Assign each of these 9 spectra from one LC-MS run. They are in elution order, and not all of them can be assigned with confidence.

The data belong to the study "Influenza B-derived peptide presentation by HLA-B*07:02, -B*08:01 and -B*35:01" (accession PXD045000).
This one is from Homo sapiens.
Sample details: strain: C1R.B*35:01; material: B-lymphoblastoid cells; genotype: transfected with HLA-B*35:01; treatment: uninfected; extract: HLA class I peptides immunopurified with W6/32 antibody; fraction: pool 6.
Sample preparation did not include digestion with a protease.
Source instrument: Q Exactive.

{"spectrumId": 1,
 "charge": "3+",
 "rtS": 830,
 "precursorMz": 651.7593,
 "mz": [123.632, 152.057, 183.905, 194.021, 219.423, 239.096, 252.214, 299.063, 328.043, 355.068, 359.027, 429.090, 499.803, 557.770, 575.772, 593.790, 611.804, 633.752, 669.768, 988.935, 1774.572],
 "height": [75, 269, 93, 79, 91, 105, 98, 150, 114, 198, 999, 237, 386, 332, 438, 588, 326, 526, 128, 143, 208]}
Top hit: none found

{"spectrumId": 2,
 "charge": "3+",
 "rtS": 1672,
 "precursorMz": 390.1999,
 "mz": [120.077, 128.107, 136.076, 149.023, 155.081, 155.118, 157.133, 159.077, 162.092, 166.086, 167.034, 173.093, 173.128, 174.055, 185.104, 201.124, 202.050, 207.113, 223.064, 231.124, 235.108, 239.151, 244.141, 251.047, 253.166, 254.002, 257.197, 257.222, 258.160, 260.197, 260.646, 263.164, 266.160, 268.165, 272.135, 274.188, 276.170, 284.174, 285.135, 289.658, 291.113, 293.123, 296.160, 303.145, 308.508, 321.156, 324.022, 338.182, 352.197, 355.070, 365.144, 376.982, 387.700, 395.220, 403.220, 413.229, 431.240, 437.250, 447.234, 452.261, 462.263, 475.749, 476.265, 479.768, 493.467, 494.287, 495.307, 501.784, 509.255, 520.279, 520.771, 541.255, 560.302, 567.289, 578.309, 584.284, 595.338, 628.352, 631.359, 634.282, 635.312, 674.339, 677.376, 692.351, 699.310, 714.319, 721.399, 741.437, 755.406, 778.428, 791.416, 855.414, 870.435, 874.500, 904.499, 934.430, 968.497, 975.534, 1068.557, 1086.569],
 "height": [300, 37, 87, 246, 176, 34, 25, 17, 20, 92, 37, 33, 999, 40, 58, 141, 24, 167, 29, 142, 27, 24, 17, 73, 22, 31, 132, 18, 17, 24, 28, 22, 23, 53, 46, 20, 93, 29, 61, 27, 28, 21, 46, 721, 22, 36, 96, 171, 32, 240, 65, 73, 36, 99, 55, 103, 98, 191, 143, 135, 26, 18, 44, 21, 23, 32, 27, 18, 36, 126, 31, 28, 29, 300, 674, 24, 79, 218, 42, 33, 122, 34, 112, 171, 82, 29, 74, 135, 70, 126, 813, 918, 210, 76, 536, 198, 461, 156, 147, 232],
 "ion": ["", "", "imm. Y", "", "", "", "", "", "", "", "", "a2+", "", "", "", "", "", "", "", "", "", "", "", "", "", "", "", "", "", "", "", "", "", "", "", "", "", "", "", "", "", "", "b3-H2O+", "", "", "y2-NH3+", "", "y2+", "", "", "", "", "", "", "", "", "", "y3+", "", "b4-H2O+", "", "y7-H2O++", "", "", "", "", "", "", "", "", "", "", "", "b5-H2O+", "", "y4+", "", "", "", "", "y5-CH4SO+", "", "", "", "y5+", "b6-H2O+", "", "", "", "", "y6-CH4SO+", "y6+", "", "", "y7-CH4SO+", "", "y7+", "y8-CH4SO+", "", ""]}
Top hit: EAIRDM(+15.99)VRY
Conf.: 0.99

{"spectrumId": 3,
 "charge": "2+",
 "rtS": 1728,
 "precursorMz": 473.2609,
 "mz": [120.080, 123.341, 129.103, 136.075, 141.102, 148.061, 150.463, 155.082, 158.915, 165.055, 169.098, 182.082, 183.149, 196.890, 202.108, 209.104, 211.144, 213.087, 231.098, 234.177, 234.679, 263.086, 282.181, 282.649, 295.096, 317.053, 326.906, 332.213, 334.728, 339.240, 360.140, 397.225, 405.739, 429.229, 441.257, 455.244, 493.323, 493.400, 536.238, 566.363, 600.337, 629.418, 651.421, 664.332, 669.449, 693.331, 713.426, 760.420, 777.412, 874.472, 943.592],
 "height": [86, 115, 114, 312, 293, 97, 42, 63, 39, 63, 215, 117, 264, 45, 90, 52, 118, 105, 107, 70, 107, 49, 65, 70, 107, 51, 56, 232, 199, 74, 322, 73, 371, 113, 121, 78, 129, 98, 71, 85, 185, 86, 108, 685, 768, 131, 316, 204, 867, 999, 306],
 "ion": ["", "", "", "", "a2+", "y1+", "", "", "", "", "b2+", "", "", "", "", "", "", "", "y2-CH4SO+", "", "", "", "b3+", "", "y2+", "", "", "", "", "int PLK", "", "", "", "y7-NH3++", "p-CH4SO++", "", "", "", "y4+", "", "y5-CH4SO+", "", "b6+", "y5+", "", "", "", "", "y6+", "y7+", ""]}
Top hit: APLKLQM(+15.99)E
Conf.: 0.95

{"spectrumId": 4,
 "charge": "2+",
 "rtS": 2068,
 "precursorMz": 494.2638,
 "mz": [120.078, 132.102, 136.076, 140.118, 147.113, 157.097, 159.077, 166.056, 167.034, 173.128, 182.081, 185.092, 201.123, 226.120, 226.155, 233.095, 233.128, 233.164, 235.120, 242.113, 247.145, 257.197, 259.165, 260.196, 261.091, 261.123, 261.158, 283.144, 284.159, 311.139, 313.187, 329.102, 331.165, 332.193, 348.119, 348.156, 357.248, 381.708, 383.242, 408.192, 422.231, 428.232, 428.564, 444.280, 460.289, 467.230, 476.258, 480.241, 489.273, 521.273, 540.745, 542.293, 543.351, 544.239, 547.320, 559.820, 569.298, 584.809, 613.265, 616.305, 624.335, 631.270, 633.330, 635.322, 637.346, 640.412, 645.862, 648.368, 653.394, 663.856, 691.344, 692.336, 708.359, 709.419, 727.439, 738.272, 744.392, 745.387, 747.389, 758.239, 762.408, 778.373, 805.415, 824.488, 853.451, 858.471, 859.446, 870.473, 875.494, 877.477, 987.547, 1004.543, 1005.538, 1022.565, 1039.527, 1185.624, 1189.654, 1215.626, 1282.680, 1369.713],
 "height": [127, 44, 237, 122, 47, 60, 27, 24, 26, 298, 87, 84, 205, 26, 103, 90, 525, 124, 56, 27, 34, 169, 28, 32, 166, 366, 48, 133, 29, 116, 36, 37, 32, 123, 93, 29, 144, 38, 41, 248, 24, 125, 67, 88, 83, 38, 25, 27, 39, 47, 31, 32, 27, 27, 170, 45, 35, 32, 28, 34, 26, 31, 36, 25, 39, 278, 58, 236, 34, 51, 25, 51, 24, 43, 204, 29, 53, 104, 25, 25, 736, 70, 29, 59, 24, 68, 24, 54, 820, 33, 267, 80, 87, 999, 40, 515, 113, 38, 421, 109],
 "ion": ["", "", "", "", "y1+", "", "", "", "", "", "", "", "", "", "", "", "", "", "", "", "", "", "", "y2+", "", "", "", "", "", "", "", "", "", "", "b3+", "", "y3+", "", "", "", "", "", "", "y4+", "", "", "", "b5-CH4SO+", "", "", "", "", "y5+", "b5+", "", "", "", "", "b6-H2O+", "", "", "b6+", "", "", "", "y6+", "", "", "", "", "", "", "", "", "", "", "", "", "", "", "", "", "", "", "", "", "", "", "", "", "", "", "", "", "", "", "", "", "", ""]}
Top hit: M(+15.99)AEPVSPLK
Conf.: 0.70

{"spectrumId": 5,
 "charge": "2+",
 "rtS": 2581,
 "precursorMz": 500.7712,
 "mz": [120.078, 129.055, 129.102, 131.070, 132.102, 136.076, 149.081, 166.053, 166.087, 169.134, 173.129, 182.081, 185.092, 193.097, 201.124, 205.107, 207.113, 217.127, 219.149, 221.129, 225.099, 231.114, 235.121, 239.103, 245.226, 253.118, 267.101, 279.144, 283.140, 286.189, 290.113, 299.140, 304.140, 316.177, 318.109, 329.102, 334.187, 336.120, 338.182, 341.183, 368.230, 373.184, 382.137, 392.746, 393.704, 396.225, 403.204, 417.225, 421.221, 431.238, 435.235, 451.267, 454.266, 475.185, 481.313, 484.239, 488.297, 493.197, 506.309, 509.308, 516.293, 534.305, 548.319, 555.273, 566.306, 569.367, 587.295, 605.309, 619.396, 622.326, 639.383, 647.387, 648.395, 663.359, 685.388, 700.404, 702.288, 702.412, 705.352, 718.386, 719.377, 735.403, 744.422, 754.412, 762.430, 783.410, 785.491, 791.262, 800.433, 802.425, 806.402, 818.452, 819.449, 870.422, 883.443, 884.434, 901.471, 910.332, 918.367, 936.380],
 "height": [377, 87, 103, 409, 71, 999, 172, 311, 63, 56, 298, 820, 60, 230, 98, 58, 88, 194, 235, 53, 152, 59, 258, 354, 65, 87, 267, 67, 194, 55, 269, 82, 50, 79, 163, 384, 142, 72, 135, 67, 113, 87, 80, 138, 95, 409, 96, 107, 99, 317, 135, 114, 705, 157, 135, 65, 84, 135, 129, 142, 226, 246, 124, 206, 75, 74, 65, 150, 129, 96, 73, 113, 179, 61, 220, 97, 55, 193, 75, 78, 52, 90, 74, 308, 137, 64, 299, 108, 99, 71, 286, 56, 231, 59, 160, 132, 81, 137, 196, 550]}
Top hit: none found

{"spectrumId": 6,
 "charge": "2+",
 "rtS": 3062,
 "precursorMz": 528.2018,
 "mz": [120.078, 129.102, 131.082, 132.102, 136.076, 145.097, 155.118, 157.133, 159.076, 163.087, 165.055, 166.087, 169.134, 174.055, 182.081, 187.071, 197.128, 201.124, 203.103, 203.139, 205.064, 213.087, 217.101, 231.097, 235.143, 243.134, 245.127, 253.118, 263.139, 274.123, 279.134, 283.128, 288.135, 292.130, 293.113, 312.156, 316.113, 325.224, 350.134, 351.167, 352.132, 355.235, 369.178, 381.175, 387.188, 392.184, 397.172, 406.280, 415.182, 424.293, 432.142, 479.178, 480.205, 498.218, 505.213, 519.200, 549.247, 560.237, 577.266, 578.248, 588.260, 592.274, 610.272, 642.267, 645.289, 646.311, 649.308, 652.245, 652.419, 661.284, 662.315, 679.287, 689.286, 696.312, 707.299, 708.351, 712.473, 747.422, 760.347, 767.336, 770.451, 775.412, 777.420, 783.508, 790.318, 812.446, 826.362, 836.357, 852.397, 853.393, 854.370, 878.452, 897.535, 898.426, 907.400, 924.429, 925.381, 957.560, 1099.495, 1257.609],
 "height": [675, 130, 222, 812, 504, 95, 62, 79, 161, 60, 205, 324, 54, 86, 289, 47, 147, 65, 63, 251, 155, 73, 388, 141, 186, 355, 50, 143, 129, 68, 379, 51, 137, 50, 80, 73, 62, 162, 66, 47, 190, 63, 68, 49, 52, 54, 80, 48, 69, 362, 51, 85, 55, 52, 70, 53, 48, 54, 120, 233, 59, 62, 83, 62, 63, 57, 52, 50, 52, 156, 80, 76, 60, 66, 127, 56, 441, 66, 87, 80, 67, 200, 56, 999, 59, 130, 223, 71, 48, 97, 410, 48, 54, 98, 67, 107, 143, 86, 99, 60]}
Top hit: unknown

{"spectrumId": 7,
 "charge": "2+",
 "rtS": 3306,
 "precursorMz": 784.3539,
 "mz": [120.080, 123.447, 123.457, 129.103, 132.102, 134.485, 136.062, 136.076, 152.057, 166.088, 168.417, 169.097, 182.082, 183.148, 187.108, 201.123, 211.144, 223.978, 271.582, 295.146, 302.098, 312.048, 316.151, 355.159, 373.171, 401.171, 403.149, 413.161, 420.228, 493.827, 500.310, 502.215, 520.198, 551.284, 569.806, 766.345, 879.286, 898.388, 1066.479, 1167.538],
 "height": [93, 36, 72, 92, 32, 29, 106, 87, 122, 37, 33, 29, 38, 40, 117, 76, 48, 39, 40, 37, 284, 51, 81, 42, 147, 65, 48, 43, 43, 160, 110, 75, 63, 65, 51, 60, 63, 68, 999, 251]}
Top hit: no reliable match

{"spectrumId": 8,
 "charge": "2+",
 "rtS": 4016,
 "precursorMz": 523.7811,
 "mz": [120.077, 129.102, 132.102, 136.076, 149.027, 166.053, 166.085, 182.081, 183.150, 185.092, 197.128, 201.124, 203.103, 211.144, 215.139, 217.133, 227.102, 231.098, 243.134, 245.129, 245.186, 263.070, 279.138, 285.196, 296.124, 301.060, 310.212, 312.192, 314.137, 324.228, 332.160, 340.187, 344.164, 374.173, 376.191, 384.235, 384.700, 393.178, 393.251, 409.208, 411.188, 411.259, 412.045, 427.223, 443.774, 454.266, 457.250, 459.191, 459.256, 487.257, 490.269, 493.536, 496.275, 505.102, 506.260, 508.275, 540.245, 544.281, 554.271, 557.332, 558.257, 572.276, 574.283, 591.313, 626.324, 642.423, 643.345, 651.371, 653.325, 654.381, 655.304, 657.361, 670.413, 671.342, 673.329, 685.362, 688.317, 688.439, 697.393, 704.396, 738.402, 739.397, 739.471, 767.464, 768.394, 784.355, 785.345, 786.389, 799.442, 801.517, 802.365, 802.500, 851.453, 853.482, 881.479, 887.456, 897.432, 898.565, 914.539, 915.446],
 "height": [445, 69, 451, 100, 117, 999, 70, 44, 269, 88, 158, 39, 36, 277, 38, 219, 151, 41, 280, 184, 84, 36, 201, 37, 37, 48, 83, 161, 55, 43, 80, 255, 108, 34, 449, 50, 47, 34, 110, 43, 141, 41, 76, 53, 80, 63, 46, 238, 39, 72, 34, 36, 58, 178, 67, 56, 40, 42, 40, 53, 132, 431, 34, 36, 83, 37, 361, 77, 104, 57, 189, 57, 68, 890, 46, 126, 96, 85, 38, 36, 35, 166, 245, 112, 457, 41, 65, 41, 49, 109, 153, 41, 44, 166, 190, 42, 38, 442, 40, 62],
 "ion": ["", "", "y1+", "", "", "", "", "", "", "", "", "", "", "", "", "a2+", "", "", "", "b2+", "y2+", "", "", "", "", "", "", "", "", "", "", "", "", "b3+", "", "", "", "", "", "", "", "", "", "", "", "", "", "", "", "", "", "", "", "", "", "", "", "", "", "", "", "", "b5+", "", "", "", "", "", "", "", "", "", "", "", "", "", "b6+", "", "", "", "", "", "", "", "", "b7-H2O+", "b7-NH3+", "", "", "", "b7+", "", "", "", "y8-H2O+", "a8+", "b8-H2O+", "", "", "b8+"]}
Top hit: FPETVNNLL
Conf.: 0.85
Probable second peptide in the scan: FPSPELPLM(+15.99) [z=2] - y1+ = 166.053; y2+ = 279.138; b3+ = 332.160; y3+ = 376.191; b5+ = 558.257; b6+ = 671.342; b7+ = 768.394

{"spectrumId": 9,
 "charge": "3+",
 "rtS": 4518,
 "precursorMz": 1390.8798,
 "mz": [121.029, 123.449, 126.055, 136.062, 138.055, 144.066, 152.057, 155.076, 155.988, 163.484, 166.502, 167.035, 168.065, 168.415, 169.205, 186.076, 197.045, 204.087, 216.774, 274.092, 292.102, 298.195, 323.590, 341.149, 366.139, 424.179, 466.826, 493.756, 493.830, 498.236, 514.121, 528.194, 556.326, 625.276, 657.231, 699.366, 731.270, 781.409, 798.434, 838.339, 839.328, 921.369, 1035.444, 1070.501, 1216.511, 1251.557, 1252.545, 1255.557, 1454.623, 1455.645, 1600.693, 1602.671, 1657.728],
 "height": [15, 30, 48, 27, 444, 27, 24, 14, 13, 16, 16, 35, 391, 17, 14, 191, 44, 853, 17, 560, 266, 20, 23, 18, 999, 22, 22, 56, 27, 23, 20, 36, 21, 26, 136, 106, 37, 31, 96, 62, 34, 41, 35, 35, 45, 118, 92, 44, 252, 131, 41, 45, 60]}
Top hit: not identified